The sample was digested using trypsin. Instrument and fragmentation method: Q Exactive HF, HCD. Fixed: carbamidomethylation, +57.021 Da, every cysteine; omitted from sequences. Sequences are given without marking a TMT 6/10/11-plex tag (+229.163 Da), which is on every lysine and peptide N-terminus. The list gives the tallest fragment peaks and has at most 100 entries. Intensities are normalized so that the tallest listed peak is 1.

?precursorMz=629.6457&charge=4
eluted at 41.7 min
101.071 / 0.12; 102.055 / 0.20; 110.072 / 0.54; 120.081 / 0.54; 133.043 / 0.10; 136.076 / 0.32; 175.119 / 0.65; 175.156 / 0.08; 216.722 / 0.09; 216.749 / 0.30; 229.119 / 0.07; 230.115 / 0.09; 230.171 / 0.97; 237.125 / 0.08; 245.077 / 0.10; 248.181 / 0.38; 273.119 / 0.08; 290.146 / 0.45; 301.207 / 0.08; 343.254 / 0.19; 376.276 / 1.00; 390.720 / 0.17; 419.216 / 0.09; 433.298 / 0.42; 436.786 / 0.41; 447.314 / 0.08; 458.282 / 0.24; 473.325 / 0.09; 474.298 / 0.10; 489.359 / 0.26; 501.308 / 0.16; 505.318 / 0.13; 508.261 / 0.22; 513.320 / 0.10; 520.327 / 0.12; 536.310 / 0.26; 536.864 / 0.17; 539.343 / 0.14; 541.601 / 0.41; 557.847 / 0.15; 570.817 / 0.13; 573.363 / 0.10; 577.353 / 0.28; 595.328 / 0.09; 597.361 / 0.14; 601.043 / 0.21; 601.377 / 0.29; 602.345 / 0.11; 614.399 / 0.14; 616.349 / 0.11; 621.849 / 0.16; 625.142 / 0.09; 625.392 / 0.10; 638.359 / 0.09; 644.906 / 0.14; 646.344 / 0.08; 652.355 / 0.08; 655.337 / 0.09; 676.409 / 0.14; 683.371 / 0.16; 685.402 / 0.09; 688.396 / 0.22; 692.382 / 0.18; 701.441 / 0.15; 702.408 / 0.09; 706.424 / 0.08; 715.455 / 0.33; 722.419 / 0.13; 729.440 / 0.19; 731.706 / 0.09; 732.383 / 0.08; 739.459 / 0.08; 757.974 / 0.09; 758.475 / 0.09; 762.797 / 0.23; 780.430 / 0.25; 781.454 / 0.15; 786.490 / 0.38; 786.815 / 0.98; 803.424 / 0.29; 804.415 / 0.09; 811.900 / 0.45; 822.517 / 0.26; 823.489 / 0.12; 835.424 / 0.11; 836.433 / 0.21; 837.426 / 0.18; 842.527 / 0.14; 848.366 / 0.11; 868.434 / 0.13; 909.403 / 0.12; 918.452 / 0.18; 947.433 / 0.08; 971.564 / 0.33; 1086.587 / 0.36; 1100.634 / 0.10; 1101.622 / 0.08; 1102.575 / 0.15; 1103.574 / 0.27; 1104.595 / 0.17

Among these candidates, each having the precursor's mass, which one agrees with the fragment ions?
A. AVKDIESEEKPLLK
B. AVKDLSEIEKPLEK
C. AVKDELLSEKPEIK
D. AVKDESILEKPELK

C, peptide AVKDELLSEKPEIK. Matched b and y ions stand at 8 for A, 10 for B, 17 for C and 13 for D.

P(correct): 99%
What each peak is:
102.055 imm. E
230.171 tag ion
301.207 b_1
376.276 y_1
436.786 b_4^2
489.359 y_2
501.308 b_5^2
536.864 y_5^2
557.847 b_6^2
601.043 b_10^3
601.377 y_6^2
614.399 b_7^2
625.142 precursor-18^4
625.392 precursor-17^4
644.906 y_7^2
676.409 b_12^3
701.441 y_8^2
715.455 y_4
722.419 b_9^2
757.974 y_9^2
758.475 y_9^2 M+1
822.517 y_10^2
Probably co-isolated: IMVDM[Oxidation]LDEDGSGK [z=3] - y_2 433.298, b_2 474.298, y_3 520.327, b_3 573.363, y_4 577.353, b_4 688.396, y_5 692.382, b_5 835.424